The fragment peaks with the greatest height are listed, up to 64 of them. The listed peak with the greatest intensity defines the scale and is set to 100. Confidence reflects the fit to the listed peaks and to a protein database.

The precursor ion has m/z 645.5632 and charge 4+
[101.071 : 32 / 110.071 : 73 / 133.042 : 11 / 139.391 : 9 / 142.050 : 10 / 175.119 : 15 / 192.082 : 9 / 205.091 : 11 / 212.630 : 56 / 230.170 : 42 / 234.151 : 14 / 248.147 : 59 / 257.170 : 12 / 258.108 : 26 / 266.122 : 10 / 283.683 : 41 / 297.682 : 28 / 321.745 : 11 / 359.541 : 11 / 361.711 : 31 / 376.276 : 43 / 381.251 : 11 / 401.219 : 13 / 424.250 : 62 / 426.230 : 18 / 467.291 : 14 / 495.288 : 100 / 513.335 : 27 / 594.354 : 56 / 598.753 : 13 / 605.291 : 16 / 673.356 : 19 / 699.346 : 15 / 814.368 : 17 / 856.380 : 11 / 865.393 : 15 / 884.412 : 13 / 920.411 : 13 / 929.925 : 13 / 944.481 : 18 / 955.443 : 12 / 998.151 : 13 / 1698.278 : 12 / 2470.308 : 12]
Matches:
  [+229.1629]-GHAVQETDDTSHQEAAC[+57.0215]HK[+229.1629] (firm)
Chemical formula: C100[13C]8H169N31[15N]2O38S; Explained intensity: 72%
Labelled peaks: 101.071 immonium Q, 110.071 immonium H, 133.042 immonium C(cam), 212.630 b(2)++, 230.170 whole tag, 248.147 b(3)++, 257.170 y(2)++, 258.108 int(QE), 297.682 b(4)++, 361.711 b(5)++, 376.276 y(1), 424.250 b(2), 426.230 b(6)++, 467.291 a(3), 495.288 b(3), 513.335 y(2), 594.354 b(4), 699.346 y(10)++, 814.368 y(12)++, 856.380 y(13)-NH3++, 920.411 y(14)-H2O++, 944.481 y(6)

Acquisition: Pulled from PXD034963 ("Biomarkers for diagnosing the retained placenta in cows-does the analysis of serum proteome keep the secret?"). Sample source (organism): Bos taurus. Recorded for this sample: material: serum; time: 12-24 h after calving; mixed groups: retained placenta and physiologic puerperium samples plus pooled internal standard. The proteins underwent trypsin digestion. Spectra from Q Exactive.